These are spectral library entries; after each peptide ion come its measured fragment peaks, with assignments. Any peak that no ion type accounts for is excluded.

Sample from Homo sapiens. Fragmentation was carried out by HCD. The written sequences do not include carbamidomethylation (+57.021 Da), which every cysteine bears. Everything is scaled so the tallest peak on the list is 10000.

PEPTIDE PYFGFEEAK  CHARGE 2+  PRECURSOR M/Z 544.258
102.06  646 (Imm-E)
120.08  2646 (Imm-F)
129.10  2170 (y1-H2O)
136.08  2507 (Imm-Y)
147.11  1947 (y1)
218.15  1287 (y2)
233.13  10000 (a2)
261.12  5391 (b2)
347.19  414 (y3)
408.19  632 (b3)
476.23  391 (y4)
680.32  2935 (y6)
741.32  454 (b6)
827.39  9141 (y7)
990.46  4683 (y8)
Assignment confidence: very high